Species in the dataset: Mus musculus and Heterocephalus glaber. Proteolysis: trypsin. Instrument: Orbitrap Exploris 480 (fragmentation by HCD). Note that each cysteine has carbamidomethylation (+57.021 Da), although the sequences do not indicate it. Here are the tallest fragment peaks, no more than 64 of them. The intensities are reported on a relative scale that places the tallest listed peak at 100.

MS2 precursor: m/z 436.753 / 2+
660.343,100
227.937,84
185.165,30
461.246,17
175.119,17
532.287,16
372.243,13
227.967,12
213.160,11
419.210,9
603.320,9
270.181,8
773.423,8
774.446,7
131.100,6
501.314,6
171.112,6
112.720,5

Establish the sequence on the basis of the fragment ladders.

Precursor neutral mass is 871.491 Da (m/z 436.753, charge state 2+).

y-ion series, C-terminus onward, starting at 19.018 (water plus a proton):
y1 175.119: +156.101 = R
y? 461.246: +286.127 = residues not identified by this step
y? 532.287: +71.041 = A
y? 603.320: +71.033 = A
y? 660.343: +57.023 = G
y? 773.423: +113.080 = L/I
Subtracting the last y ion from MH+: 99.08 = V

b ladder, read from the N-terminal end, beginning with a proton (1.007):
b2 213.160: +212.153 = a gap that fits L/I + V (order open)
b3 270.181: +57.021 = G

Reading, N- to C-terminus: VLGAA[286.127]R (unresolved stretches are given as masses). Leu and Ile weigh the same, so both are written L.

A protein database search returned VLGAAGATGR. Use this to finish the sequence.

286.127: GATG, 286.128 by calculation
The whole peptide comes to 871.488 Da, against 871.491 measured.

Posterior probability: 0.99
Peak annotations: 171.112 is internal LG, 175.119 is y_1, 185.165 is a_2, 213.160 is b_2, 270.181 is b_3, 461.246 is y_5, 532.287 is y_6, 603.320 is y_7, 660.343 is y_8, 773.423 is y_9